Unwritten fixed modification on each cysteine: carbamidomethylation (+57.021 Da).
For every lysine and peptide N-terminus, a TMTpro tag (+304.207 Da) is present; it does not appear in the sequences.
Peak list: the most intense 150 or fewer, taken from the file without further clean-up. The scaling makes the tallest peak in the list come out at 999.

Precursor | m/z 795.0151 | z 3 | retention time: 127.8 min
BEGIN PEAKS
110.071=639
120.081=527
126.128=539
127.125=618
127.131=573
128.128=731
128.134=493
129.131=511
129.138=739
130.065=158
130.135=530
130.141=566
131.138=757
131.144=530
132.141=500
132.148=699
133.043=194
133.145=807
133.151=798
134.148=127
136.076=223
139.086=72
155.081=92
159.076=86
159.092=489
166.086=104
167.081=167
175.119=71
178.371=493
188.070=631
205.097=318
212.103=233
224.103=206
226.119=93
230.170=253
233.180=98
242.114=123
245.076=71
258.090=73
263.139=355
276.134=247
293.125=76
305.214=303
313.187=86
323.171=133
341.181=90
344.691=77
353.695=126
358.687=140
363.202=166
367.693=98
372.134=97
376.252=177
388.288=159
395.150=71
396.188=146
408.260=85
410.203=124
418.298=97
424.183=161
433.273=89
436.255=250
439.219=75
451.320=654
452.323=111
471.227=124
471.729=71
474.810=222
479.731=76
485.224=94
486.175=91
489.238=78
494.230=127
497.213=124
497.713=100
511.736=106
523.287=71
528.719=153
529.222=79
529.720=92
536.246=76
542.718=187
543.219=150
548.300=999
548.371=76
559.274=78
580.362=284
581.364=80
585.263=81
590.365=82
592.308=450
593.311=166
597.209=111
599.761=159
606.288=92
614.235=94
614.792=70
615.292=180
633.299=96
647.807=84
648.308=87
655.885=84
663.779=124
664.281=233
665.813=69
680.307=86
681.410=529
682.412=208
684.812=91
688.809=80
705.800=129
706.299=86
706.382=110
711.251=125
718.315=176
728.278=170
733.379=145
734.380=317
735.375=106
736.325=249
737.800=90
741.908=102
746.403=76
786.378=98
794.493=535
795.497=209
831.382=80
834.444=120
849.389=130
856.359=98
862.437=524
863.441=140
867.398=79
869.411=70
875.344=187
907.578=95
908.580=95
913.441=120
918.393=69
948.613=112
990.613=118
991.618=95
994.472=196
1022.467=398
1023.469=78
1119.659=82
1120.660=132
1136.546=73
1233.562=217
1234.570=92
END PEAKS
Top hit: AGDWQCPNPGCGNQNFAW
Match confidence: near certain, 99%
Modified residues: only the fixed ones
Molecular formula: C97[13C]7H144N28[15N]2O31S2
Explained intensity: 48%
Bond coverage: 9 of 17
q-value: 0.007
Organism: Mus musculus
Observed mass: 2382.023 Da
Specificity: one end was not made by the enzyme
Explained peaks: 120.081 immonium F | 126.128 tag reporter | 127.125 tag reporter | 127.131 tag reporter | 128.128 tag reporter | 128.134 tag reporter | 129.131 tag reporter | 129.138 tag reporter | 130.135 tag reporter | 130.141 tag reporter | 131.138 tag reporter | 131.144 tag reporter | 132.141 tag reporter | 132.148 tag reporter | 133.043 immonium C(cam) | 133.145 tag reporter | 133.151 tag reporter | 134.148 tag reporter | 159.092 immonium W | 205.097 y1 | 276.134 y2 | 305.214 tag ion | 372.134 int CPN | 376.252 b1 | 433.273 b2 | 486.175 int PGCGN | 548.300 b3 | 614.235 int PGCGNQ | 706.382 a4 | 734.380 b4 | 834.444 a5 | 862.437 b5 | 863.441 b5 isotope | 994.472 a6 | 1022.467 b6 | 1023.469 b6 isotope | 1233.562 b8 | 1234.570 b8 isotope

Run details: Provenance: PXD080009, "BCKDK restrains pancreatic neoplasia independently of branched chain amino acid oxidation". Source species: Mus musculus. Sample conditions: material: pancreas tissue; extract: phosphopeptide enrichment (Fe-NTA). Proteolytic enzyme: trypsin. Acquisition: HCD on Orbitrap Fusion Lumos.